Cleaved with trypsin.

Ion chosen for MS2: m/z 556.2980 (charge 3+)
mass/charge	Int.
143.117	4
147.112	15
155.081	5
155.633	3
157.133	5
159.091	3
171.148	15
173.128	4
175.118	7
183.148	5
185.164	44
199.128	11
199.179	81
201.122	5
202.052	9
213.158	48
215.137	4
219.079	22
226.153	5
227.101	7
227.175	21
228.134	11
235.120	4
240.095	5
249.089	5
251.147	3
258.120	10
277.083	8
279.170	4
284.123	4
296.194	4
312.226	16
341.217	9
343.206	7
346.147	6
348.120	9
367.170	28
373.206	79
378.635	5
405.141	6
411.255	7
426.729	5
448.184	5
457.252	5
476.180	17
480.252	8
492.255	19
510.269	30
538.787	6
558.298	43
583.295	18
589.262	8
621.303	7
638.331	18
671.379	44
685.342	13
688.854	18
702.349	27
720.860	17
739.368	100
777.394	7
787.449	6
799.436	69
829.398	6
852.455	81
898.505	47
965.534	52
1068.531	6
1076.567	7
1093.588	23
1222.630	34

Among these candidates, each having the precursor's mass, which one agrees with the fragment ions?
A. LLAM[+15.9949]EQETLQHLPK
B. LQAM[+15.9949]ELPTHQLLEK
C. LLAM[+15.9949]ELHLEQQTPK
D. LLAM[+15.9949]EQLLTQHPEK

D: LLAM[+15.9949]EQLLTQHPEK.

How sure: confident
Ions assigned:
ion	m/z
y1+	147.112
a2+	199.179
internal-LT	215.137
internal-AM[+15.9949]	219.079
internal-PE	227.101
b2+	227.175
internal-M[+15.9949]E-CO	249.089
internal-M[+15.9949]E	277.083
internal-AM[+15.9949]E	348.120
internal-TQH	367.170
y3+	373.206
internal-M[+15.9949]EQ	405.141
y7++	426.729
internal-AM[+15.9949]EQ	476.180
internal-LTQH	480.252
y4-H2O+	492.255
y4+	510.269
y9-NH3++	538.787
y5-NH3+	621.303
y5+	638.331
y11++	685.342
y12-CH4SO++	688.854
b6+	702.349
y12++	720.860
y6+	739.368
y13++	777.394
y7+	852.455
y8+	965.534
y9-NH3+	1076.567
y9+	1093.588
y10+	1222.630